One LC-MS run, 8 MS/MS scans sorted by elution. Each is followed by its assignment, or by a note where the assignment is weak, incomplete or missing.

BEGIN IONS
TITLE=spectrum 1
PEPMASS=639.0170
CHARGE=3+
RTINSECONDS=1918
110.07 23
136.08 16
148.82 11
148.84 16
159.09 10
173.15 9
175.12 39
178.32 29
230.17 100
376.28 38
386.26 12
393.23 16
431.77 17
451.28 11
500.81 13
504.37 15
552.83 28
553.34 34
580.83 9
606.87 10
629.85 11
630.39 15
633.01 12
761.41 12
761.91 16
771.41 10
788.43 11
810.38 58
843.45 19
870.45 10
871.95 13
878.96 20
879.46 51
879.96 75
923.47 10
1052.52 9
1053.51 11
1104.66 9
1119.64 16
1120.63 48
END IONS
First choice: (+229.16)-YSQSDLEQTK(+229.16)TR with an M+1 precursor - tentative
Ions assigned:
* 175.12 = y(1)
* 431.77 = y(5)^2+
* 1104.66 = y(7)
* 552.83 = y(7)^2+
* 761.41 = y(11)^2+
* 393.23 = b(1)
* 810.38 = b(5)
* 923.47 = b(6)
* 1052.52 = b(7)
* 870.45 = b(11)^2+
* 633.01 = precursor-NH3^3+
* 136.08 = immonium Y
* 230.17 = cleaved tag
* 553.34 = y(7)^2+ iso1
* 761.91 = y(11)^2+ iso1

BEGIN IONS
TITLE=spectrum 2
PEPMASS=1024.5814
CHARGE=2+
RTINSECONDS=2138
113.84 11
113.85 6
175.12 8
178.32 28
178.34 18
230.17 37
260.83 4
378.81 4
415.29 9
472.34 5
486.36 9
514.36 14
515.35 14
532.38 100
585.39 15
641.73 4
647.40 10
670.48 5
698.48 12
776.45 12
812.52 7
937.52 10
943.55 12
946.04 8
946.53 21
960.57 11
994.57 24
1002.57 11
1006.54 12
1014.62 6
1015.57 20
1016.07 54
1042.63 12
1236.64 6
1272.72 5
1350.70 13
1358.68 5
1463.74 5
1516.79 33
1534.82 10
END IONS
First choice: (+229.16)-KGVAINMVTEEDK(+229.16)R - fair or K(+229.16)GVAINMVTEEDK(+229.16)R - speculative
From protein: Eukaryotic initiation factor 4A-I (EIF4A1, P60842)
Ions assigned (first sequence):
* 175.12 = y(1)
* 532.38 = y(2)
* 647.40 = y(3)
* 776.45 = y(4)
* 1006.54 = y(6)
* 1236.64 = y(8)
* 1350.70 = y(9)
* 1534.82 = y(11)
* 415.29 = b(2)
* 514.36 = b(3)
* 585.39 = b(4)
* 698.48 = b(5)
* 812.52 = b(6)
* 943.55 = b(7)
* 1042.63 = b(8)
* 1272.72 = b(10)
* 1516.79 = b(12)
* 937.52 = b(13)^2+
* 515.35 = y(2)-NH3
* 486.36 = a(3)
* 670.48 = a(5)
* 1015.57 = precursor-H2O^2+
* 1016.07 = precursor-NH3^2+
* 230.17 = cleaved tag

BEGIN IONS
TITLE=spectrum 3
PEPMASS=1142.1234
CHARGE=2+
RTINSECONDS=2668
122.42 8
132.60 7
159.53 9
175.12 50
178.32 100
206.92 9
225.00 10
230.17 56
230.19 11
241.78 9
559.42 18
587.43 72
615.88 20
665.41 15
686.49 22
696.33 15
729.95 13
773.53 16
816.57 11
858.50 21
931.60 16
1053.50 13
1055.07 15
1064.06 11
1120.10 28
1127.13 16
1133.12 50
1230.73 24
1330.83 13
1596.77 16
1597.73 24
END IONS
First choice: (+229.16)-K(+229.16)VSASVAEVQEQYTER with an M+1 precursor - firm
Cleavages seen: 8 of 15
From protein: Inverted formin-2 (INF2, Q27J81)
Ions assigned:
* 175.12 = y(1)
* 696.33 = y(5)
* 1596.77 = y(14)
* 587.43 = b(1)
* 686.49 = b(2)
* 773.53 = b(3)
* 931.60 = b(5)
* 1230.73 = b(8)
* 615.88 = b(8)^2+
* 665.41 = b(9)^2+
* 559.42 = a(1)
* 1133.12 = precursor-NH3^2+
* 230.17 = cleaved tag

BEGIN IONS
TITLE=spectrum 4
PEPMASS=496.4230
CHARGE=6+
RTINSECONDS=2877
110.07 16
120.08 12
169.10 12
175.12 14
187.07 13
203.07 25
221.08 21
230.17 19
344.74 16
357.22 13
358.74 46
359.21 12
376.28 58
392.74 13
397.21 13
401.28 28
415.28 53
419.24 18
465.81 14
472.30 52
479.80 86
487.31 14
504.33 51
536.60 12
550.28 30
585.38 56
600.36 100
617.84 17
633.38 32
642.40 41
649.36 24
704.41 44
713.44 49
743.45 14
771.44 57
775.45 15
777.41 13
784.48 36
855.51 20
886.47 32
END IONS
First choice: (+229.16)-EK(+229.16)LEM(+15.99)EMEAARHEHQVMLMR with an M+1 precursor - fair or (+229.16)-EK(+229.16)LEMEM(+15.99)EAARHEHQVMLMR with an M+1 precursor - speculative
From protein: Non-POU domain-containing octamer-binding protein (NONO, Q15233)
Ions assigned (first sequence):
* 175.12 = y(1)
* 419.24 = y(3)
* 550.28 = y(4)
* 649.36 = y(5)
* 777.41 = y(6)
* 536.60 = y(13)^3+
* 359.21 = b(1)
* 358.74 = b(2)^2+
* 415.28 = b(3)^2+
* 479.80 = b(4)^2+
* 617.84 = b(6)^2+
* 110.07 = immonium H
* 230.17 = cleaved tag

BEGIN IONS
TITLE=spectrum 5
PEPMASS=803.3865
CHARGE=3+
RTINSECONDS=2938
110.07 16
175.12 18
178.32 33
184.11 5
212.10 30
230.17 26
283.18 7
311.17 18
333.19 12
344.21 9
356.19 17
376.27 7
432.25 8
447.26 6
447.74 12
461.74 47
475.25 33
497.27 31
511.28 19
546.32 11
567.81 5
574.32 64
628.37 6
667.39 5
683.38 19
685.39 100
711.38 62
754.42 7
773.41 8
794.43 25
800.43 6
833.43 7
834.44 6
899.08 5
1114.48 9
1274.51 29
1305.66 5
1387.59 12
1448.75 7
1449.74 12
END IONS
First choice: (+229.16)-NMVHPNVIC(+57.02)DGC(+57.02)N(-17.03)GPVVGTR - fair
Ions assigned:
* 175.12 = y(1)
* 333.19 = y(3)
* 432.25 = y(4)
* 628.37 = y(6)
* 685.39 = y(7)
* 1114.48 = y(11)
* 1274.51 = y(12)
* 1387.59 = y(13)
* 344.21 = b(1)
* 475.25 = b(2)
* 574.32 = b(3)
* 711.38 = b(4)
* 356.19 = b(4)^2+
* 461.74 = b(6)^2+
* 511.28 = b(7)^2+
* 567.81 = b(8)^2+
* 667.39 = y(7)-H2O
* 447.26 = a(2)
* 546.32 = a(3)
* 683.38 = a(4)
* 184.11 = internal-PN-CO
* 212.10 = internal-PN
* 311.17 = internal-PNV
* 110.07 = immonium H
* 230.17 = cleaved tag

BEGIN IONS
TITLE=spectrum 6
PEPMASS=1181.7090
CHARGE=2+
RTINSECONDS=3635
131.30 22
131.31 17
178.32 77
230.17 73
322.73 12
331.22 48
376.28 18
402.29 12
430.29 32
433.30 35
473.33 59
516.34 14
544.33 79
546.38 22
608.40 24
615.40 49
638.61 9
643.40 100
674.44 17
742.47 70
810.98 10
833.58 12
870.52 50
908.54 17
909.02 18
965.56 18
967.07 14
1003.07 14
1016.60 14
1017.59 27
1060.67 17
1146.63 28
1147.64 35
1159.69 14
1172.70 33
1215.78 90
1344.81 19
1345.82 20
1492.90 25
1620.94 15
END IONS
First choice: (+229.16)-TVNVVQFEPSK(+229.16)GAIGK(+229.16) with an M+1 precursor - firm
Cleavages seen: 12 of 15
From protein: Glycine--tRNA ligase (GARS1, P41250)
Ions assigned:
* 376.28 = y(1)
* 433.30 = y(2)
* 546.38 = y(3)
* 674.44 = y(5)
* 1215.78 = y(8)
* 608.40 = y(8)^2+
* 1344.81 = y(9)
* 331.22 = b(1)
* 430.29 = b(2)
* 544.33 = b(3)
* 643.40 = b(4)
* 742.47 = b(5)
* 870.52 = b(6)
* 1017.59 = b(7)
* 1146.63 = b(8)
* 402.29 = a(2)
* 516.34 = a(3)
* 615.40 = a(4)
* 1172.70 = precursor-NH3^2+
* 230.17 = cleaved tag
* 1147.64 = b(8) iso1
* 1345.82 = y(9) iso1

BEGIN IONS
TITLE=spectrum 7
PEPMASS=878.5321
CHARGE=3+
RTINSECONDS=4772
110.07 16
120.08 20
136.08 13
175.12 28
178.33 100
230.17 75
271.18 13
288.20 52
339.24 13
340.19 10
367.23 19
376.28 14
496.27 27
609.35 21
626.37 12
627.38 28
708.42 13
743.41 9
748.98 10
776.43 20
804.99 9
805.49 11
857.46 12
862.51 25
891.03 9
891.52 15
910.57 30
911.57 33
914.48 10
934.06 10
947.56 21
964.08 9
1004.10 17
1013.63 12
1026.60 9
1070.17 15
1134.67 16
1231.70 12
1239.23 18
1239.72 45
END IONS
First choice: (+229.16)-HEIVQTLSLK(+229.16)DGLIPLEIR with an M+1 precursor - good
Cleavages seen: 8 of 18
From protein: Methanethiol oxidase (SELENBP1, Q13228)
Ions assigned:
* 175.12 = y(1)
* 288.20 = y(2)
* 627.38 = y(5)
* 910.57 = y(8)
* 367.23 = b(1)
* 496.27 = b(2)
* 609.35 = b(3)
* 708.42 = b(4)
* 271.18 = y(2)-NH3
* 1004.10 = y(16)-NH3^2+
* 339.24 = a(1)
* 340.19 = internal-PLE
* 110.07 = immonium H
* 230.17 = cleaved tag
* 911.57 = y(8) iso1

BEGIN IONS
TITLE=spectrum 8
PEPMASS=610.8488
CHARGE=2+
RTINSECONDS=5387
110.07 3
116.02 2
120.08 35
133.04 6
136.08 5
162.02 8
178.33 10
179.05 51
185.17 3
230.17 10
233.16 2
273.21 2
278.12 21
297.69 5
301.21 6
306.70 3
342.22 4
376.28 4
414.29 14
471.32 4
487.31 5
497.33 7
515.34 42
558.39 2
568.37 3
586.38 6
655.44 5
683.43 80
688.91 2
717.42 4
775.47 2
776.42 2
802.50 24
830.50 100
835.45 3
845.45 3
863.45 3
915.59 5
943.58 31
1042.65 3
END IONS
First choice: (+229.16)-ALTPAFLVC(+57.02) - firm
Cleavages seen: 7 of 8
From protein: Tetratricopeptide repeat protein 4 (TTC4, O95801)
Specificity: one end was not made by the enzyme
Ions assigned:
* 179.05 = y(1)
* 278.12 = y(2)
* 301.21 = b(1)
* 414.29 = b(2)
* 515.34 = b(3)
* 683.43 = b(5)
* 830.50 = b(6)
* 943.58 = b(7)
* 1042.65 = b(8)
* 497.33 = b(3)-H2O
* 273.21 = a(1)
* 655.44 = a(5)
* 802.50 = a(6)
* 915.59 = a(7)
* 120.08 = immonium F
* 133.04 = immonium C(cam)
* 230.17 = cleaved tag

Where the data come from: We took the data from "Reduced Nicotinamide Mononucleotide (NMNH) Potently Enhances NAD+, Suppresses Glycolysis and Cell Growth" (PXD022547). The biological source of the sample is Homo sapiens. The sample: material: cultured cells. The sample was digested using trypsin. Fragment spectra were generated by HCD and measured on Orbitrap Fusion Lumos.